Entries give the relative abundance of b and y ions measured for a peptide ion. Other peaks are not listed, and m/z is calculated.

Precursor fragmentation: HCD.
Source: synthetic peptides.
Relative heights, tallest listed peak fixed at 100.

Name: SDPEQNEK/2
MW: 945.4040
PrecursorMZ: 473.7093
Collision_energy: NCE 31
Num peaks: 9
147.113 4 y1
203.066 13 b2
276.155 1 y2
372.680 100 y6++
390.198 5 y3
430.193 1 y7++
518.257 11 y4
647.299 20 y5
744.352 39 y6

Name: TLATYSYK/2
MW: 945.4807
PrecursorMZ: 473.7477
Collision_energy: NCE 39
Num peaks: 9
147.113 78 y1
215.139 69 b2
286.176 8 b3
310.176 99 y2
397.208 100 y3
560.271 39 y4
661.319 28 y5
732.356 55 y6
845.440 3 y7

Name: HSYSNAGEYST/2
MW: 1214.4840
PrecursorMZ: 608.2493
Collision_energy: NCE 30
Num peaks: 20
120.066 18 y1
207.098 32 y2
225.098 9 b2
330.640 7 b6++
359.151 8 b7++
370.161 6 y3
388.162 3 b3
423.672 6 b8++
475.194 3 b4
505.204 2 b9++
548.720 4 b10++
589.237 10 b5
660.274 21 b6
717.295 21 b7
828.337 11 y8
846.338 100 b8
991.400 7 y9
1009.401 30 b9
1078.432 3 y10
1096.433 3 b10

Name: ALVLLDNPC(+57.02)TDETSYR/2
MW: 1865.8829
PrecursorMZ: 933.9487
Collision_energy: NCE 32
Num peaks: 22
175.119 7 y1
185.128 43 b2
284.197 73 b3
338.182 4 y2
397.281 27 b4
425.214 8 y3
510.365 4 b5
526.262 11 y4
564.735 17 y9++
621.756 2 y10++
625.392 4 b6
655.305 18 y5
739.435 1 b7
770.332 9 y6
871.379 10 y7
1031.410 10 y8
1128.463 100 y9
1242.505 38 y10
1357.532 48 y11
1470.617 25 y12
1583.701 10 y13
1682.769 1 y14

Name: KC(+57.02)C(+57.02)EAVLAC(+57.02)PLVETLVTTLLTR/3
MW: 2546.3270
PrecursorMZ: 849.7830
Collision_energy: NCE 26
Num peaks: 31
175.119 29 y1
276.167 17 y2
374.659 8 b6++
389.251 17 y3
431.202 8 b7++
466.720 12 b8++
502.335 17 y4
546.735 8 b9++
595.262 12 b10++
603.382 29 y5
649.243 4 b5
651.804 17 b11++
701.338 21 b12++
704.430 79 y6
728.443 12 y13++
748.312 29 b6
765.859 8 b13++
803.499 100 y7
808.458 8 y14++
816.383 8 b14++
861.396 21 b7
872.925 12 b15++
916.583 33 y8
932.433 33 b8
1017.630 38 y9
1023.507 12 b18++
1092.464 42 b9
1146.673 67 y10
1245.741 29 y11
1302.600 17 b11
1455.878 21 y13

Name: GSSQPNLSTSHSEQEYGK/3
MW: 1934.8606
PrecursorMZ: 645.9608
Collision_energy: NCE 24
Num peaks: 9
145.061 4 b2
360.151 4 b4
592.271 7 b12++
626.776 5 y11++
683.318 2 y12++
740.339 4 y13++
788.866 100 y14++
852.895 2 y15++
896.411 6 y16++

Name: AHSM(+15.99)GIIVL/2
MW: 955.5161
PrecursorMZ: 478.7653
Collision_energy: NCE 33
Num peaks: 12
132.102 36 y1
209.103 10 b2
231.170 33 y2
250.600 2 b5++
296.135 6 b3
307.142 9 b6++
363.684 1 b7++
443.171 6 b4
500.192 26 b5
613.276 100 b6
726.360 75 b7
825.429 9 b8

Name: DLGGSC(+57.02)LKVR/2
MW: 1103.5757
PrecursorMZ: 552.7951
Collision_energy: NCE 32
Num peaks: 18
175.119 9 y1
229.118 18 b2
274.187 7 y2
286.140 4 b3
338.202 3 y5++
343.161 3 b4
381.718 7 y6++
402.282 9 y3
410.229 15 y7++
438.740 76 y8++
495.282 25 y9++
515.366 8 y4
590.224 1 b6
675.397 12 y5
762.429 11 y6
819.451 18 y7
876.472 100 y8
930.471 2 b9

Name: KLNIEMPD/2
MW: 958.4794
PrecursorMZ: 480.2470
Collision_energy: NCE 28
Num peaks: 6
134.045 3 y1
231.098 100 y2
362.138 6 y3
469.313 4 b4
598.356 10 b5
729.396 47 b6

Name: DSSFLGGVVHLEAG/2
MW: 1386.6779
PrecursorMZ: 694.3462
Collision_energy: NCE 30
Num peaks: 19
147.076 11 y2
203.066 16 b2
290.098 23 b3
389.203 2 y4
437.167 21 b4
476.267 3 y10++
526.262 37 y5
549.801 2 y11++
550.251 9 b5
625.330 16 y6
724.399 4 y7
781.420 18 y8
838.442 100 y9
951.526 49 y10
999.489 3 b10
1098.594 11 y11
1112.573 3 b11
1185.626 4 y12
1241.616 6 b12